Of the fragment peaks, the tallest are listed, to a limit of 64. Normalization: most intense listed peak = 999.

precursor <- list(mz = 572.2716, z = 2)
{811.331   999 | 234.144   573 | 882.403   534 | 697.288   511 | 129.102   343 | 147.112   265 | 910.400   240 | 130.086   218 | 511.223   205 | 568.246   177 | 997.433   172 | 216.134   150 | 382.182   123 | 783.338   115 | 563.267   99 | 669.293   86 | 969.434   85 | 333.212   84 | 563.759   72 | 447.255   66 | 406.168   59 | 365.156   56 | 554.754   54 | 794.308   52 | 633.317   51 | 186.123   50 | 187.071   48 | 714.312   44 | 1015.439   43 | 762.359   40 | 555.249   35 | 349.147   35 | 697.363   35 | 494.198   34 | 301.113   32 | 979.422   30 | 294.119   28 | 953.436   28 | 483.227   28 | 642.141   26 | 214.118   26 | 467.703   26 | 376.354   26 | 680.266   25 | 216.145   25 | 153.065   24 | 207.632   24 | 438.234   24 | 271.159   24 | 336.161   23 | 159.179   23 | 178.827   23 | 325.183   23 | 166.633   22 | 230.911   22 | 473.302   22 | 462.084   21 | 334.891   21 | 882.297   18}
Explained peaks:
y1-H2O: 129.102
y1-NH3: 130.086
y1: 147.112
internal NV-CO: 186.123
internal EG: 187.071
internal NV: 214.118
y2-H2O: 216.134
y2: 234.144
b3-NH3: 294.119
internal GEN: 301.113
y3: 333.212
b7^2: 349.147
b4-NH3: 365.156
b4: 382.182
b8^2: 406.168
y4: 447.255
a5: 483.227
b5-NH3: 494.198
b5: 511.223
p-H2O^2: 563.267
p-NH3^2: 563.759
b6: 568.246
y6: 633.317
a7: 669.293
b7-NH3: 680.266
b7: 697.288
y7: 762.359
a8: 783.338
b8-NH3: 794.308
b8: 811.331
a9: 882.403
b9: 910.400
y10-H2O: 969.434
b10-H2O: 979.422
b10: 997.433
Suggested sequence: RN[Ammonia-loss]GAEGENVSK [70%]

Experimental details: The biological material was derived from Marchantia polymorpha. Enzyme used for proteolysis: trypsin. Precursors were fragmented using HCD; instrument: Orbitrap Exploris 480.